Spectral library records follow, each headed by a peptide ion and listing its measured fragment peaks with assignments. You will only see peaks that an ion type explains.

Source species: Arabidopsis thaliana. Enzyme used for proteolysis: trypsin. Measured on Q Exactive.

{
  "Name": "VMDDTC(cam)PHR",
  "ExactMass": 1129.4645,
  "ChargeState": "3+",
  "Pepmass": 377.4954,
  "MZ": [88.04,104.05,110.07,112.09,133.04,175.12,203.07,203.12,205.12,231.06,231.12,235.12,247.07,262.09,285.13,312.18,335.66,392.20,409.23,441.68,450.69,569.26,670.31,785.34,900.36],
  "i": [1089,6049,1661,575,2156,3752,1137,4536,643,1045,472,466,905,493,709,908,873,485,9999,418,1070,2502,2925,2113,2044],
  "annotation": ["imm D","imm M","imm H","imm R-NH3","imm C(cam)","y1","int. DD-CO","a2","y3++","int. DD","b2","int. PH","int. MD","int. TC(cam)","y4++","y2","y5++","y3-NH3","y3","y7-H2O++","y7++","y4","y5","y6","y7"]
}
Est. probability: 99%